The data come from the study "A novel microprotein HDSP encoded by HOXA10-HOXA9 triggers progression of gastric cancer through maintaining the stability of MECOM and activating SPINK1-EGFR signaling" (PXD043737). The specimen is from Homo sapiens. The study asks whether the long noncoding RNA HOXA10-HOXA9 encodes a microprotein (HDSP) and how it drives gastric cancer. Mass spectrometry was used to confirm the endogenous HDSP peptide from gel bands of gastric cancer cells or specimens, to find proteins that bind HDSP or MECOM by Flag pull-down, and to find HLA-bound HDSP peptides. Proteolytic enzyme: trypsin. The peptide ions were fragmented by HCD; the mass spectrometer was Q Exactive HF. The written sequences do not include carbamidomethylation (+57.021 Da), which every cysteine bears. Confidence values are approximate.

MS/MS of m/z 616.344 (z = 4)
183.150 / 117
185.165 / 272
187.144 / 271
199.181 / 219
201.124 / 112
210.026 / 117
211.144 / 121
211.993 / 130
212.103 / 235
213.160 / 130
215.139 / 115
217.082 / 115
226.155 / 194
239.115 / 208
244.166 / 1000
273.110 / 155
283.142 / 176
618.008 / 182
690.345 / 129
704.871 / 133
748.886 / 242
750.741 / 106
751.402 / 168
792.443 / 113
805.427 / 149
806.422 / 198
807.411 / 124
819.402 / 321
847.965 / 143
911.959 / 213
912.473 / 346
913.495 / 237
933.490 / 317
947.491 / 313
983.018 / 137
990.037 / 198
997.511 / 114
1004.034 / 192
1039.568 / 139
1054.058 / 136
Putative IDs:
1. IVFQEFRQRYEILTPNAIPK (prob. 60%)
Peak annotations:
183.150 / 117 unassigned
185.165 / 272 a2+
187.144 / 271 unassigned
199.181 / 219 unassigned
201.124 / 112 unassigned
210.026 / 117 unassigned
211.144 / 121 unassigned
211.993 / 130 unassigned
212.103 / 235 unassigned
213.160 / 130 b2+
215.139 / 115 unassigned
217.082 / 115 unassigned
226.155 / 194 y2-H2O+
239.115 / 208 unassigned
244.166 / 1000 y2+
273.110 / 155 unassigned
283.142 / 176 internal-PNA
618.008 / 182 unassigned
690.345 / 129 unassigned
704.871 / 133 unassigned
748.886 / 242 b11++
750.741 / 106 y18+++
751.402 / 168 unassigned
792.443 / 113 unassigned
805.427 / 149 b12++
806.422 / 198 unassigned
807.411 / 124 unassigned
819.402 / 321 unassigned
847.965 / 143 unassigned
911.959 / 213 unassigned
912.473 / 346 unassigned
913.495 / 237 unassigned
933.490 / 317 unassigned
947.491 / 313 unassigned
983.018 / 137 unassigned
990.037 / 198 unassigned
997.511 / 114 unassigned
1004.034 / 192 unassigned
1039.568 / 139 unassigned
1054.058 / 136 unassigned